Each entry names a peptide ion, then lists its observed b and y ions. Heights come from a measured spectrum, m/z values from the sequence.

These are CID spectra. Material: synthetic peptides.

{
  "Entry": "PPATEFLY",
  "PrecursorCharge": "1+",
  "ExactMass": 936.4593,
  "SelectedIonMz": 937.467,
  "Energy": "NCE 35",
  "mz": [266.1499,367.1976,496.2402,643.3086,672.3239,756.3926,840.4138],
  "intensity": [40,190,480,500,10,999,200],
  "ion": ["b(3)","b(4)","b(5)","b(6)","y(5)","b(7)","y(7)"]
}

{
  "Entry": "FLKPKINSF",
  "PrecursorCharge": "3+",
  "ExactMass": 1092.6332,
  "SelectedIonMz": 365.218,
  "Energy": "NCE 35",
  "mz": [166.0863,253.1183,261.1598,304.6738,353.2001,389.2547,417.2476,421.2683,464.7844,473.7896,705.3930],
  "intensity": [522,136,250,91,409,45,204,182,999,363,23],
  "ion": ["y(1)","y(2)","b(2)","y(5) 2+","y(6) 2+","b(3)","y(7) 2+","b(7) 2+","b(8) 2+","y(8) 2+","y(6)"]
}

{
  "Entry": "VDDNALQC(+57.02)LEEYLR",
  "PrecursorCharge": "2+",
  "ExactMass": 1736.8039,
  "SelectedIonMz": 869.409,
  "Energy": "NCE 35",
  "mz": [288.2030,330.1296,444.1725,451.2664,515.2096,580.3090,612.3081,628.2937,704.8481,709.3515,756.3522,762.3616,819.8751,822.4356,916.3829,982.4662,1029.4669,1110.5248,1158.5095,1223.6089,1287.5521,1294.6460,1408.6890,1450.6155,1523.7158,1563.6996],
  "intensity": [60,10,30,220,110,340,40,120,60,370,140,40,20,230,40,869,90,999,120,539,120,130,30,70,10,90],
  "ion": ["y(2)","b(3)","b(4)","y(3)","b(5)","y(4)","y(9) 2+","b(6)","y(11) 2+","y(5)","b(7)","y(12) 2+","y(13) 2+","y(6)","b(8)","y(7)","b(9)","y(8)","b(10)","y(9)","b(11)","y(10)","y(11)","b(12)","y(12)","b(13)"]
}

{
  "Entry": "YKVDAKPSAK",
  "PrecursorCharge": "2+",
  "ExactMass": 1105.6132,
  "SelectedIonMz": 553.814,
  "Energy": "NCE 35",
  "mz": [218.1499,292.1656,301.1870,305.1819,358.7005,391.2340,401.7265,402.2347,408.2347,445.2425,472.2822,480.7611,506.2609,530.3297,577.2980,601.3668,705.3930,716.3937,815.4622,889.4778,943.5571,960.5149],
  "intensity": [20,440,20,20,30,220,20,190,40,30,220,60,180,160,70,280,170,579,999,20,20,120],
  "ion": ["y(2)","b(2)","y(6) 2+","y(3)","y(7) 2+","b(3)","b(7) 2+","y(4)","y(8) 2+","b(8) 2+","y(9) 2+","b(9) 2+","b(4)","y(5)","b(5)","y(6)","b(6)","y(7)","y(8)","b(8)","y(9)","b(9)"]
}

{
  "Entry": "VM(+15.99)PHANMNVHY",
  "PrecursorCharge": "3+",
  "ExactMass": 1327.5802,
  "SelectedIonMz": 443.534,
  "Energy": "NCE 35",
  "mz": [182.0812,241.1150,247.1111,276.6336,319.1401,333.6550,344.1638,389.1711,399.1753,418.2085,424.6896,456.1967,481.2228,493.2191,505.7310,532.2514,541.7454,552.2599,574.2604,615.2631,663.2919,777.3348,848.3719],
  "intensity": [80,20,110,20,40,40,20,70,20,20,30,50,40,120,20,140,999,10,120,120,40,20,40],
  "ion": ["y(1)","b(4) 2+","b(2)","b(5) 2+","y(2)","b(6) 2+","b(3)","y(6) 2+","b(7) 2+","y(3)","y(7) 2+","b(8) 2+","b(4)","y(8) 2+","b(9) 2+","y(4)","y(9) 2+","b(5)","b(10) 2+","y(10) 2+","y(5)","y(6)","y(7)"]
}

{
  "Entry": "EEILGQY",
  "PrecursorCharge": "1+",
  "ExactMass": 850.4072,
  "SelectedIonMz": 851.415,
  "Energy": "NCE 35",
  "mz": [310.1397,367.1612,372.1765,480.2453,485.2606,542.2820,670.3406,722.3719],
  "intensity": [50,70,140,130,190,100,999,10],
  "ion": ["y(2)","y(3)","b(3)","y(4)","b(4)","b(5)","b(6)","y(6)"]
}

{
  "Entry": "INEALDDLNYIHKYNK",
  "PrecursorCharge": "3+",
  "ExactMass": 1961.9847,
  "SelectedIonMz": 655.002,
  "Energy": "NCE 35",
  "mz": [228.1343,357.1768,428.2140,540.2853,541.2980,552.3140,596.8273,689.3729,711.8542,768.3963,770.3937,803.9149,868.4361,908.9468,925.4576],
  "intensity": [60,40,40,20,30,10,60,20,350,539,10,480,999,30,390],
  "ion": ["b(2)","b(3)","b(4)","y(8) 2+","b(5)","y(4)","y(9) 2+","y(5)","y(11) 2+","y(12) 2+","b(13) 2+","y(13) 2+","y(14) 2+","b(15) 2+","y(15) 2+"]
}

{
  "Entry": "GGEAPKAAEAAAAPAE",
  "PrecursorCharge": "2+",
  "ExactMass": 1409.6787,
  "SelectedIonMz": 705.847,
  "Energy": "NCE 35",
  "mz": [219.0975,316.1503,387.1874,458.2245,512.7565,529.2617,548.7853,596.8015,632.3200,882.4316,953.4687,1024.5059,1095.5430,1096.5634],
  "intensity": [10,440,110,10,50,20,90,60,80,30,40,170,999,519],
  "ion": ["y(2)","y(3)","y(4)","y(5)","b(12) 2+","y(6)","y(12) 2+","b(14) 2+","b(15) 2+","b(10)","b(11)","b(12)","b(13)","y(12)"]
}

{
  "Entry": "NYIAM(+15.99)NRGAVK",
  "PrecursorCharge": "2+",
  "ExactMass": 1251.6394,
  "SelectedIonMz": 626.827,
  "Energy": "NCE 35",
  "mz": [246.1812,278.1135,317.2183,322.6956,374.2398,391.1976,396.2133,431.7318,440.2107,462.2347,468.7214,488.2738,504.2400,530.3409,553.7742,569.8055,609.2701,644.3839,723.3130,791.4193,862.4564,879.4141,936.4356,975.5404,1007.4727,1106.5411],
  "intensity": [180,450,10,30,290,539,30,120,20,90,50,659,80,110,140,629,779,130,20,250,999,130,40,450,390,919],
  "ion": ["y(2)","b(2)","y(3)","y(6) 2+","y(4)","b(3)","y(7) 2+","y(8) 2+","b(7) 2+","b(4)","b(8) 2+","y(9) 2+","b(9) 2+","y(5)","b(10) 2+","y(10) 2+","b(5)","y(6)","b(6)","y(7)","y(8)","b(7)","b(8)","y(9)","b(9)","b(10)"]
}

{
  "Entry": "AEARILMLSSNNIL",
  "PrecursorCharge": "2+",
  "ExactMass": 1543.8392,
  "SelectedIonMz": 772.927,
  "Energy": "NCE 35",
  "mz": [428.2252,541.3093,560.3038,593.8161,647.3359,650.8375,654.3933,672.8870,707.3796,737.4083,760.4199,785.4338,891.4604,898.5179,985.5499,1004.5445,1072.5819,1186.6249,1300.6678],
  "intensity": [20,30,30,20,130,290,190,30,999,10,60,140,90,410,140,20,20,20,30],
  "ion": ["b(4)","b(5)","y(5)","b(11) 2+","y(6)","b(12) 2+","b(6)","y(12) 2+","b(13) 2+","y(13) 2+","y(7)","b(7)","y(8)","b(8)","b(9)","y(9)","b(10)","b(11)","b(12)"]
}

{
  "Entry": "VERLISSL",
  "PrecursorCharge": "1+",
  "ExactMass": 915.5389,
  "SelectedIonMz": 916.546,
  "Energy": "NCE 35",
  "mz": [385.2194,498.3035,532.3341,611.3875,688.4352,698.4196,785.4516,817.4778],
  "intensity": [210,90,10,150,999,100,529,20],
  "ion": ["b(3)","b(4)","y(5)","b(5)","y(6)","b(6)","b(7)","y(7)"]
}

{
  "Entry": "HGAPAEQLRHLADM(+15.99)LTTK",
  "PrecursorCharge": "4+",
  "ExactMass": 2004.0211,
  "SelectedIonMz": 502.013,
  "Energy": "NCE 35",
  "mz": [182.0924,195.0876,248.1605,266.1248,282.1323,349.2082,363.1775,366.5248,398.1995,404.2195,427.8985,434.2146,454.7415,462.2922,466.2408,480.7541,481.5977,515.2527,523.2710,524.6119,548.2909,549.2836,552.9473,563.2573,580.6418,586.6299,601.3215,604.3209,605.8256,609.3276,620.3124,623.3280,641.3442,657.8635,691.3158,698.8577,721.8928,724.3546,772.3754,786.4141,795.3917,870.4591],
  "intensity": [31,46,77,77,46,46,31,108,46,323,323,138,123,61,353,92,384,154,15,31,15,999,92,108,369,46,61,77,77,123,15,200,61,169,15,61,184,261,31,46,154,31],
  "ion": ["b(4) 2+","b(2)","y(2)","b(3)","b(6) 2+","y(3)","b(4)","b(10) 3+","y(7) 2+","b(11) 3+","b(12) 3+","b(5)","y(8) 2+","y(4)","b(13) 3+","b(9) 2+","y(12) 3+","b(14) 3+","y(9) 2+","y(13) 3+","y(14) 3+","b(10) 2+","b(15) 3+","b(6)","y(15) 3+","b(16) 3+","y(10) 2+","y(16) 3+","b(11) 2+","y(5)","b(17) 3+","y(17) 3+","b(12) 2+","y(11) 2+","b(7)","b(13) 2+","y(12) 2+","y(6)","b(14) 2+","y(13) 2+","y(7)","y(15) 2+"]
}

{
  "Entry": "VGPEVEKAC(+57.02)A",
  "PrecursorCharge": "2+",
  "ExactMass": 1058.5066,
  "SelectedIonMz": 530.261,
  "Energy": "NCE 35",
  "mz": [250.0856,339.1680,383.1925,405.7214,449.2177,452.2157,480.7264,482.2609,485.7368,578.2603,611.3035,677.3287,739.3985,806.3713,810.4356,903.4241,960.4455],
  "intensity": [20,10,40,10,40,999,160,90,130,130,70,120,20,20,60,20,20],
  "ion": ["y(2)","y(6) 2+","b(4)","b(8) 2+","y(4)","y(8) 2+","y(9) 2+","b(5)","b(9) 2+","y(5)","b(6)","y(6)","b(7)","y(7)","b(8)","y(8)","y(9)"]
}